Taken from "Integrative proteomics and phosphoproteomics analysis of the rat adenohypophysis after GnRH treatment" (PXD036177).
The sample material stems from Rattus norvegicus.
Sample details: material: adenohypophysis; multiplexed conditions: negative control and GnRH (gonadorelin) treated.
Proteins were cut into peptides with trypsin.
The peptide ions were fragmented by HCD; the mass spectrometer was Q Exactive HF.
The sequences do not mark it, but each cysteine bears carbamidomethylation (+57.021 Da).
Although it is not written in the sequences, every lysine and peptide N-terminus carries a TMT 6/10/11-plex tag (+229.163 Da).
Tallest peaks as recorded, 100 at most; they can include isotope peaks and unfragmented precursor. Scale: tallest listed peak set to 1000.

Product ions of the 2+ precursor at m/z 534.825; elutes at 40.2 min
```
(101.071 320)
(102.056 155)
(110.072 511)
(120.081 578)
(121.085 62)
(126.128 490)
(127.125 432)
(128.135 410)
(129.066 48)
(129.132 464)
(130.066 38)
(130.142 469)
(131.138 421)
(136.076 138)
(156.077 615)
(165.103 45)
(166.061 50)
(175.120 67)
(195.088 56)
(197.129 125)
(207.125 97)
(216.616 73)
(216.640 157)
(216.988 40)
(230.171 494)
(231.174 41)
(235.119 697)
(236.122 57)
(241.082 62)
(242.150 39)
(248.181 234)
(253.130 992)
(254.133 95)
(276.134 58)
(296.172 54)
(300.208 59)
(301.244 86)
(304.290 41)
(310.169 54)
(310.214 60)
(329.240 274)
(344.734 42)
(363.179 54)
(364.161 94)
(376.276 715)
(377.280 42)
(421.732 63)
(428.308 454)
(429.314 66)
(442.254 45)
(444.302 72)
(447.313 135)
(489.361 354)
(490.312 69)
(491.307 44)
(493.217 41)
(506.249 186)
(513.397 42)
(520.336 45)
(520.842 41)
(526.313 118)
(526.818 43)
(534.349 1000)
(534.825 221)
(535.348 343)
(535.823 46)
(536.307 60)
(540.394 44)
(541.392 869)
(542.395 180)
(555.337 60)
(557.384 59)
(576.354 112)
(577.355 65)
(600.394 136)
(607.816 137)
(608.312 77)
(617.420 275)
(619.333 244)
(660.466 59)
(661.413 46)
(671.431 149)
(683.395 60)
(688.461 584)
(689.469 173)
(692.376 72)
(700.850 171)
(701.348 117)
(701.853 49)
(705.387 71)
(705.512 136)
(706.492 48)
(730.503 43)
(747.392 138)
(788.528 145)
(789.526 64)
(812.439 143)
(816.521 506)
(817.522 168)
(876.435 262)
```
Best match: VVIFQPH
Estimated probability: 98%
Share of listed intensity explained: 60% | Measured neutral mass: 1067.635 Da | Order taken from the database: none
Labelled peaks:
mz,ion
253.130,y2
541.392,b3
235.119,y2-H2O
156.077,y1
688.461,b4
120.081,immonium F
110.072,immonium H
816.521,b5
230.171,intact tag
126.128,reporter
130.142,reporter
129.132,reporter
428.308,b2
127.125,reporter
131.138,reporter
128.135,reporter
101.071,immonium Q
329.240,b1
534.825,prec(2+)
542.395,b3+i
689.469,b4+i
817.522,b5+i
788.528,a5
526.313,prec-NH3(2+)
254.133,y2+i
364.161,y3-NH3
301.244,a1
429.314,b2+i
789.526,a5+i
121.085,immonium F+i
660.466,a4
276.134,internal-FQ
236.122,y2-H2O+i
363.179,y3-H2O
526.818,prec-NH3(2+)+i
513.397,a3
231.174,intact tag+i